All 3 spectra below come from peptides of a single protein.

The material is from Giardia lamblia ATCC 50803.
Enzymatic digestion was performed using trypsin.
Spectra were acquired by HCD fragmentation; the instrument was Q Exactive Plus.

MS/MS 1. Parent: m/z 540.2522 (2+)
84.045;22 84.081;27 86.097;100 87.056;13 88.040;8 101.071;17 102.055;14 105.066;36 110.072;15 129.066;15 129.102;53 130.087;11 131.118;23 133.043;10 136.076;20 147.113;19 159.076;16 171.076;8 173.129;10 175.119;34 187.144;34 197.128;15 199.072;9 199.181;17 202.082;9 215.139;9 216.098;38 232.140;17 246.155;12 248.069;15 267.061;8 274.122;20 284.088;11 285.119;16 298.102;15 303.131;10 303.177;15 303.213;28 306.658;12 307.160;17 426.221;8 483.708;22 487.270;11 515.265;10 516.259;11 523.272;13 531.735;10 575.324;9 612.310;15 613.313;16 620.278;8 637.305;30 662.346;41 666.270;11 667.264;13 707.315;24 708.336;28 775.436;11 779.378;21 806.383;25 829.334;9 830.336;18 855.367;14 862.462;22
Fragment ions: y(1)+ +R = 175.119, y(2)+ +K = 303.213, y(5)+ +C(+57.02)ED = 707.315, y(6)+ +V = 806.383, y(7)++ +C(+57.02) = 483.708, b(2)+ +LC(+57.02) = 274.122, p-NH3++ = 531.735, E-H2O immonium = 84.045, K-NH3 immonium = 84.081, L/I immonium = 86.097, D immonium = 88.040, E immonium = 102.055, C(cam) immonium = 133.043
Best candidate: LC(+57.02)VC(+57.02)EDKR
Estimated confidence: 99%

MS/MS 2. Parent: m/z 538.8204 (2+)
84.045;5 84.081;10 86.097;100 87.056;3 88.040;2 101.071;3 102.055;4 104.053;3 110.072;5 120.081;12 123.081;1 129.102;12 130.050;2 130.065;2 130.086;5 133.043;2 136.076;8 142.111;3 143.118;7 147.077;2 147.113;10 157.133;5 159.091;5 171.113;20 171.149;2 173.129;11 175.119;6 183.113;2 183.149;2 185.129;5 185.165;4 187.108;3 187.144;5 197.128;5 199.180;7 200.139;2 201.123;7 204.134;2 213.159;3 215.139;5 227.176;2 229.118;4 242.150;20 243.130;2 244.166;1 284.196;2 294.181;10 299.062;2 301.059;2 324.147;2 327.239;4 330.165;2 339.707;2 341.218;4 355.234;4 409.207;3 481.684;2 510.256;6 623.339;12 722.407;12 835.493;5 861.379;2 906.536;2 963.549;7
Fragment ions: y(1)+ +K = 147.113, y(2)+ +F = 294.181, y(3)+ +D = 409.207, y(4)+ +T = 510.256, y(5)+ +L = 623.339, y(6)+ +V = 722.407, y(7)+ +L = 835.493, y(8)+ +A = 906.536, y(9)+ +G = 963.549, b(2)+ +LG = 171.113, b(3)+ +A = 242.150, b(4)+ +L = 355.234, y(1)-H2O+ = 129.102, y(1)-NH3+ = 130.086, a(2)+ = 143.118, a(4)+ = 327.239, internal-AL-CO = 157.133, internal-AL = 185.129, internal-LV-CO = 185.165, internal-LT-CO = 187.144, internal-LT-H2O = 197.128, internal-LV = 213.159, internal-LT = 215.139, internal-ALV = 284.196, internal-LTD = 330.165, internal-GALV = 341.218, K-NH3 immonium = 84.081, L/I immonium = 86.097, D immonium = 88.040, F immonium = 120.081
Best candidate: LGALVLTDFK
Estimated confidence: 99%

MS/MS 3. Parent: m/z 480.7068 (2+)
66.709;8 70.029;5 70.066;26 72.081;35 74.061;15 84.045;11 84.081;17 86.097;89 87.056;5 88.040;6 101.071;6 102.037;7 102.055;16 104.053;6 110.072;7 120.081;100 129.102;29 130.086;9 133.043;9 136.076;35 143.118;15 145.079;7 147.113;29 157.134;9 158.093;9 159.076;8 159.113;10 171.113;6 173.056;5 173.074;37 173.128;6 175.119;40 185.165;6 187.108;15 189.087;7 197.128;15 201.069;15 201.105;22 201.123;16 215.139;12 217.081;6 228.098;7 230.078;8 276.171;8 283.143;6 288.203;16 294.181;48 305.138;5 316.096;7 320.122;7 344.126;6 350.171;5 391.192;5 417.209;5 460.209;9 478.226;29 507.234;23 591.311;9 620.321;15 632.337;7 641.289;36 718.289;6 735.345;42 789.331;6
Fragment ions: y(1)+ +R = 175.119, y(3)+ +SE = 391.192, y(4)+ +S = 478.226, y(5)+ +Y = 641.289, b(2)+ +DG = 173.056, b(3)+ +F = 320.122, y(1)-NH3+ = 158.093, a(1)+ = 88.040, E-H2O immonium = 84.045, E immonium = 102.055, F immonium = 120.081, Y immonium = 136.076
Best candidate: DGFYSSER
Estimated confidence: 98%

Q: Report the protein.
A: High cysteine membrane protein (GL50803_0017476, A8BFC1, Giardia intestinalis).